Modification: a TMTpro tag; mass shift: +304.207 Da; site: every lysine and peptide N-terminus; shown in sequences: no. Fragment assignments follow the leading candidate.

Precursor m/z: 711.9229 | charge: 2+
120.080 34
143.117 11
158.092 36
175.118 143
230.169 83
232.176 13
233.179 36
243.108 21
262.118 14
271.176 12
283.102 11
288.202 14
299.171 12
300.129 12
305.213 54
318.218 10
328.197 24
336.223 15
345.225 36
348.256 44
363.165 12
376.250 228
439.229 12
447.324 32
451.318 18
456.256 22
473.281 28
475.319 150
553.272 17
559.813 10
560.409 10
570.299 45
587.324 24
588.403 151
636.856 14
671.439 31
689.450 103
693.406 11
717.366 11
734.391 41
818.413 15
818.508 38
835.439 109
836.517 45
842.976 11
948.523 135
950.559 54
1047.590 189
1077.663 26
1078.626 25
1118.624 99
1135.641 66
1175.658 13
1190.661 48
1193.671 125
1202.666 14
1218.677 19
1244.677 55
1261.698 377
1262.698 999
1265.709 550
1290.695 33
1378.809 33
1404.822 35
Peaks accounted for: 175.118 (y1 +R); 288.202 (y2 +L); 345.225 (y3 +G); 473.281 (y4 +Q); 587.324 (y5 +N); 734.391 (y6 +F); 835.439 (y7 +T); 948.523 (y8 +I); 1047.590 (y9 +V); 376.250 (b1 +A); 475.319 (b2 +V); 588.403 (b3 +I); 689.450 (b4 +T); 836.517 (b5 +F); 950.559 (b6 +N); 1078.626 (b7 +Q); 1135.641 (b8 +G); 158.092 (y1-NH3); 271.176 (y2-NH3); 328.197 (y3-NH3); 456.256 (y4-NH3); 570.299 (y5-NH3); 717.366 (y6-NH3); 818.413 (y7-NH3); 671.439 (b4-H2O); 818.508 (b5-H2O); 348.256 (a1); 447.324 (a2); 560.409 (a3); 243.108 (internal NQ); 262.118 (internal FN); 299.171 (internal QGL); 300.129 (internal NQG); 363.165 (internal TFN); 120.080 (Imm-F); 305.213 (cleaved tag)
Ranking:
1. AVITFNQGLR - near certain, 99%
Mods: only the fixed ones
Theoretical neutral mass: 1421.8315 Da
Mass error: -0.2 ppm
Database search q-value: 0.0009
Protein's organism: Mus musculus
Measured neutral mass: 1421.831 Da

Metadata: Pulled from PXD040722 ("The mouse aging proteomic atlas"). Organism: Mus musculus. Recorded for this sample: strain: C57BL/6J; genotype: wild type; mixed in run: ages 6, 15, 24 and 30 months. The protease used was trypsin. Data acquired on Orbitrap Fusion Lumos.